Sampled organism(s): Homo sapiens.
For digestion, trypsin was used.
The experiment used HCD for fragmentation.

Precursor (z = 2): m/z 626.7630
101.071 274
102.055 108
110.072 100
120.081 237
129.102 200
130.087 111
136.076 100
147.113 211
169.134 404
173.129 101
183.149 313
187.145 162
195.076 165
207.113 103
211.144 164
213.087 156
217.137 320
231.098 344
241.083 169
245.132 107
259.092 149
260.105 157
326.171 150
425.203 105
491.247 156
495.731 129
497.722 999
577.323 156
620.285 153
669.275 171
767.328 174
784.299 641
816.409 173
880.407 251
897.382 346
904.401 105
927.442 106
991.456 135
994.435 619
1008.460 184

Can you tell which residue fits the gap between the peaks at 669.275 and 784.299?
The gap amounts to 115.024; the matching residue is aspartate (D) at residue mass 115.027.

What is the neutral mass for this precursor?
1251.511 Da, which is the difference m/z − 1.00728 multiplied by 2.

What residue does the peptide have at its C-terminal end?
K = lysine.

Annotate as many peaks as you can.
147.113 [y1]; 425.203 [y3]; 669.275 [y5]; 784.299 [y6]; 897.382 [y7]; 994.435 [y8]; 497.722 [y8(2+)]; 259.092 [b2]; 129.102 [y1-18]; 130.087 [y1-17]; 241.083 [b2-18]; 102.055 [a1]; 231.098 [a2]; 183.149 [int. PL-28]; 211.144 [int. PL]; 326.171 [int. PLD]; 136.076 [immonium Y]

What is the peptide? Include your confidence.
EEPLDDEYDK, 0.99

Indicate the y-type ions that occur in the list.
y1, y3, y5, y6, y7 and y8.

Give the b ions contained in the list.
b2.